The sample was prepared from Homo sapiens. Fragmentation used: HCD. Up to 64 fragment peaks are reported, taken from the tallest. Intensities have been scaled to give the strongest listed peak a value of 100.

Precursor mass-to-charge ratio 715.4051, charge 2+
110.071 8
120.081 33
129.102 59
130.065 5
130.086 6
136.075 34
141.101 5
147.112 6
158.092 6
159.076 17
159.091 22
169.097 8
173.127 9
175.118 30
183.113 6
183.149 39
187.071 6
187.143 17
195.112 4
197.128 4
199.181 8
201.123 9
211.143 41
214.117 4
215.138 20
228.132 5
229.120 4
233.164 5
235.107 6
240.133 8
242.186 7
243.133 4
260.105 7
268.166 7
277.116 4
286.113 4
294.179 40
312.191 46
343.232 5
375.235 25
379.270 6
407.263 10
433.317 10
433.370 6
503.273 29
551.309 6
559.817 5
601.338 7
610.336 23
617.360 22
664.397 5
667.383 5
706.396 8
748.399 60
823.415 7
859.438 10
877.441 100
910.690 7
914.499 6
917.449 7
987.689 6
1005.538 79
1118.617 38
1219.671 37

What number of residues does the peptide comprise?
12 residues long.

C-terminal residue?
Arginine, written R.

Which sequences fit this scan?
1) PLTLKEMLESIR - secure

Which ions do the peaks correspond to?
158.092 y1-NH3; 173.127 internal SI-CO; 175.118 y1; 183.113 internal SI-H2O; 183.149 a2; 187.143 internal LT-CO; 197.128 internal LT-H2O; 201.123 internal SI; 211.143 b2; 215.138 internal LT; 242.186 internal LK; 243.133 internal LE; 294.179 b3-H2O; 312.191 b3; 343.232 internal TLK; 375.235 y3; 407.263 b4-H2O; 503.273 y8^2+; 559.817 y9^2+; 601.338 y10-H2O^2+; 610.336 y10^2+; 617.360 y5; 664.397 b6-H2O; 706.396 precursor-H2O^2+; 748.399 y6; 859.438 y7-H2O; 877.441 y7; 1005.538 y8; 1118.617 y9; 1219.671 y10

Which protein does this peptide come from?
BBSome complex member BBS1 (BBS1, Q8NFJ9), residues 149 to 160.